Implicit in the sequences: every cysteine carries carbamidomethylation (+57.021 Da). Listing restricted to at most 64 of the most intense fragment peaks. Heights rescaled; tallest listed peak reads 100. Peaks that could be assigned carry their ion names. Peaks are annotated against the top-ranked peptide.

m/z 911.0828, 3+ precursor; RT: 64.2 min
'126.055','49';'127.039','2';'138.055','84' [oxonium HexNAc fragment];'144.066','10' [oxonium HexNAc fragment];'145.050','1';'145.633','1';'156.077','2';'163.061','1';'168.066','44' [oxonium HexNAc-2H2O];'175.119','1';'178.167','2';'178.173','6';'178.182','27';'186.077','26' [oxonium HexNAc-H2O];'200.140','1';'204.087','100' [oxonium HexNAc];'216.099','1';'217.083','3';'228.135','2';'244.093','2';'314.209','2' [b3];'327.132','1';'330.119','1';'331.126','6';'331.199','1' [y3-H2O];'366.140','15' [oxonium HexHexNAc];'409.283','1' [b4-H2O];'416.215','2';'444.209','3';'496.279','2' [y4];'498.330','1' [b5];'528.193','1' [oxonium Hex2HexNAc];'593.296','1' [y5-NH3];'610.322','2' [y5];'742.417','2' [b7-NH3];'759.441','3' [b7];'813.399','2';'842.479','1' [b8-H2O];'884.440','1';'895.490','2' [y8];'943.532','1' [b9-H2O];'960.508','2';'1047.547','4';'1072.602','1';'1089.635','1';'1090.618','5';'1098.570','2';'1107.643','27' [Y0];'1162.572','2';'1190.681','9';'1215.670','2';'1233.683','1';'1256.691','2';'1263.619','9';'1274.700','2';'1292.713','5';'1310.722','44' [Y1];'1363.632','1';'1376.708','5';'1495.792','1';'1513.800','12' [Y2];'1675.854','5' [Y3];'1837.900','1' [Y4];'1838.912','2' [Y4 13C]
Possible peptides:
1. VLTLAN[+1622.5816]FTTK with an M+1 precursor - 0.90
Calculated mass: 2729.2152 Da
Intensity explained: 69%
Backbone bonds with an ion: 5 of 9
Species: Mus musculus
Observed mass: 2730.227 Da (M+1 peak)
Stretches of unproven order: V1-L2, L4-A5, T8-K10

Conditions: Experimental condition: organism: Mus musculus; material: brain; treatment: fucosidase. Digest: trypsin. Instrument and fragmentation method: Orbitrap Fusion Lumos, HCD.